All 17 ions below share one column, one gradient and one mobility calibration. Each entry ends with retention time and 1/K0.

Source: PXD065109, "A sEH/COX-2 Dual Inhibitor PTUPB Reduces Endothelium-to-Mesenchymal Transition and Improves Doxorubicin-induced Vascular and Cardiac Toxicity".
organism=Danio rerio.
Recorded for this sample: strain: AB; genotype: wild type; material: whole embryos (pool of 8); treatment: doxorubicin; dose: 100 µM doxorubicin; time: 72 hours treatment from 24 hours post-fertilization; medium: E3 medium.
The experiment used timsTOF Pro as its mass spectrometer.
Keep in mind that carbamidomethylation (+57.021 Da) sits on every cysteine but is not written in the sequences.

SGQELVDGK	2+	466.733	20.6	0.757
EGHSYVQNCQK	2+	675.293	17.2	0.915
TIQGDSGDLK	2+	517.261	21.5	0.815
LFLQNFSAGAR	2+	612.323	67.6	0.882
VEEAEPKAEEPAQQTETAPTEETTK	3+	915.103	60.9	0.944
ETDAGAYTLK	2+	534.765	25.9	0.830
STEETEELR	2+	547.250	21.2	0.828
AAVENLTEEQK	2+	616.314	56.0	0.876
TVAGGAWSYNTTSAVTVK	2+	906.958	63.2	1.076
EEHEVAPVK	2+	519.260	19.3	0.814
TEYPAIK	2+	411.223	25.9	0.798
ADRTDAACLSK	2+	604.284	19.3	0.869
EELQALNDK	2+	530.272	26.2	0.836
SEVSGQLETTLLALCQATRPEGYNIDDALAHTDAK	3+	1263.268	69.3	1.157
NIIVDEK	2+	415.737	25.3	0.761
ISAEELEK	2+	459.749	57.0	0.789
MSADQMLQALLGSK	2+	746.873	69.0	0.978